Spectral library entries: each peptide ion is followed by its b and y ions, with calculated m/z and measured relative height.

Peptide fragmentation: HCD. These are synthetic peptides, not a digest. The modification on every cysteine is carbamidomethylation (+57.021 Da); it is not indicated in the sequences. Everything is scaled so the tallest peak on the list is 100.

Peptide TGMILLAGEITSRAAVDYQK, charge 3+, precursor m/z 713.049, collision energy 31
(147.113,24%) y1
(159.076,12%) b2
(275.171,8%) y2
(290.117,67%) b3
(403.201,26%) b4
(438.235,27%) y3
(516.285,16%) b5
(553.262,12%) y4
(569.796,5%) y10(2+)
(626.338,4%) y11(2+)
(652.330,4%) y5
(690.859,3%) y12(2+)
(719.370,62%) y13(2+)
(754.889,85%) y14(2+)
(794.404,4%) y7
(811.431,86%) y15(2+)
(867.973,100%) y16(2+)
(924.515,34%) y17(2+)

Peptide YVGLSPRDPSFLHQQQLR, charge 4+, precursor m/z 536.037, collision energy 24
(175.119,1%) y1
(263.139,8%) b2
(320.160,1%) b3
(405.222,1%) y6(2+)
(416.262,1%) y3
(433.245,1%) b4
(461.764,1%) y7(2+)
(520.277,1%) b5
(541.290,1%) y13(3+)
(544.320,1%) y4
(570.301,3%) y14(3+)
(607.995,2%) y15(3+)
(627.003,86%) y16(3+)
(627.341,100%) y10(2+)
(660.025,9%) y17(3+)
(672.379,1%) y5
(809.438,1%) y6
(811.432,1%) y13(2+)
(854.948,1%) y14(2+)

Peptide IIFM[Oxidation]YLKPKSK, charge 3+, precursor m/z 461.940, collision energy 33
(147.113,66%) y1
(227.175,21%) b2
(230.150,3%) y4(2+)
(234.145,19%) y2
(432.271,6%) y7(2+)
(459.293,39%) y4
(505.789,23%) y8(2+)
(511.791,4%) b8(2+)
(579.323,100%) y9(2+)
(587.388,13%) y5
(619.354,8%) b10(2+)
(635.865,43%) y10(2+)
(700.472,8%) y6
(863.535,29%) y7

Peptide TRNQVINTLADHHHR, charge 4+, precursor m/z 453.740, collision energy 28
(175.119,12%) y1
(225.122,1%) y3(2+)
(250.632,16%) b4(2+)
(258.156,2%) b2
(293.651,11%) y4(2+)
(300.167,15%) b5(2+)
(312.178,14%) y2
(351.165,2%) y5(2+)
(356.709,2%) b6(2+)
(372.199,6%) b3
(386.684,14%) y6(2+)
(405.211,2%) y10(3+)
(413.730,1%) b7(2+)
(443.226,25%) y7(2+)
(449.237,14%) y3
(455.241,1%) b12(3+)
(464.254,2%) b8(2+)
(493.749,32%) y8(2+)
(500.258,80%) b4
(550.771,100%) y9(2+)
(586.296,22%) y4
(599.326,83%) b5
(607.313,49%) y10(2+)
(656.847,2%) y11(2+)
(701.323,9%) y5
(712.410,7%) b6
(772.360,17%) y6
(826.453,2%) b7
(885.444,8%) y7
(986.492,2%) y8
(1100.534,1%) y9

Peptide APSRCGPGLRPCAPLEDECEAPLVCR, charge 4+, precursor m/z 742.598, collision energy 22
(175.119,4%) y1
(322.681,33%) y5(2+)
(335.150,14%) y2
(358.200,11%) y6(2+)
(434.218,11%) y3
(502.736,7%) y8(2+)
(526.775,3%) b10(2+)
(547.302,6%) y4
(573.952,2%) b16(3+)
(612.294,13%) b17(3+)
(644.355,100%) y5
(655.309,13%) b18(3+)
(655.316,13%) b12(2+)
(690.835,15%) b13(2+)
(708.652,8%) b19(3+)
(715.392,31%) y6
(751.666,17%) b20(3+)
(775.345,17%) b21(3+)
(795.903,15%) b15(2+)
(844.435,19%) y7
(860.424,21%) b16(2+)
(917.938,23%) b17(2+)
(982.459,34%) b18(2+)
(1004.465,9%) y8
(1062.475,8%) b19(2+)
(1126.996,9%) b20(2+)
(1162.514,13%) b21(2+)

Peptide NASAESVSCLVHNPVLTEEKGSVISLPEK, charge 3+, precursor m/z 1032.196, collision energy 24
(147.113,12%) y1
(186.087,22%) b2
(373.208,100%) y3
(529.316,17%) y10(2+)
(708.883,13%) y13(2+)
(765.425,16%) y14(2+)
(929.530,44%) y9
(989.036,51%) y18(2+)
(1038.570,19%) y19(2+)
(1095.112,15%) y20(2+)
(1175.128,15%) y21(2+)
(1218.644,84%) y22(2+)
(1255.574,18%) b12
(1268.178,35%) y23(2+)
(1311.694,70%) y24(2+)
(1361.689,47%) b26(2+)
(1376.215,27%) y25(2+)
(1416.758,15%) y13
(1455.250,16%) y27(2+)
(1565.738,13%) b15

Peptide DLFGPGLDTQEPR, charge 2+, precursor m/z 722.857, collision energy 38
(175.119,18%) y1
(229.118,42%) b2
(272.172,100%) y2
(376.187,4%) b3
(401.214,7%) y3
(433.208,4%) b4
(506.757,25%) y9(2+)
(529.273,10%) y4
(535.267,3%) y10(2+)
(587.282,2%) b6
(630.321,75%) y5
(665.344,2%) y12(2+)
(745.348,65%) y6
(858.432,28%) y7
(915.453,60%) y8
(1012.506,56%) y9
(1069.527,55%) y10
(1216.596,14%) y11